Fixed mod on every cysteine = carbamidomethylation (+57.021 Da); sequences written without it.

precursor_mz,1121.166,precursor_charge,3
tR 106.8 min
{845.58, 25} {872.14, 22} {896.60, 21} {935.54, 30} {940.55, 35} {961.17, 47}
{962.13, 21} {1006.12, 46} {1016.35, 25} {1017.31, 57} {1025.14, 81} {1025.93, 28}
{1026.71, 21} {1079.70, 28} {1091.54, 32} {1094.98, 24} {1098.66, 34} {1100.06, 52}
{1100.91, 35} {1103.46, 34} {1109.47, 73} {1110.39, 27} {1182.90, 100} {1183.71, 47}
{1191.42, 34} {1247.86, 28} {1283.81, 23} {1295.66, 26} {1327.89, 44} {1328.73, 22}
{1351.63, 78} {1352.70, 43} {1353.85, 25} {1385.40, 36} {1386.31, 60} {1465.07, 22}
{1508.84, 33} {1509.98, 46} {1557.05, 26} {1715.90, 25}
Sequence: ESESCDCLQGFQMTHSLGGGTGSGM(ox)GTLLISK, probability 90%
Modifications: oxidation on M25 | Elemental formula: C136H221N39O52S4 | Calculated mass: 3360.4731 Da | Explained intensity: 51% | Cleavages seen: 13 of 31 | Protein: Tubulin beta chain (CGI_10010163, K1PN21) | Protein positions: 123-154 | Taxon: Magallana gigas
Matched peaks: {"935.54": "y9", "940.55": "b16-H2O(2+)", "961.17": "y20(2+)", "1006.12": "b17(2+)", "1025.14": "y21(2+)", "1079.70": "y11", "1091.54": "b20(2+)", "1098.66": "y22(2+)", "1109.47": "b9", "1110.39": "b9 isotope", "1191.42": "y24(2+)", "1247.86": "y25(2+)", "1295.66": "b11-H2O", "1327.89": "y26(2+)", "1351.63": "y15", "1352.70": "y15 isotope", "1385.40": "y27(2+)", "1465.07": "y28(2+) or y16", "1508.84": "y29(2+)"}

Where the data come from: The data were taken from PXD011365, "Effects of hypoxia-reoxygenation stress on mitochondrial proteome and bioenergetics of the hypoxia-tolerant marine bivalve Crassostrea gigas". The analysed material came from Magallana gigas. Digestion of the proteins employed trypsin. Frag. method: CID. The fragment scans are low resolution (about ±0.5 m/z).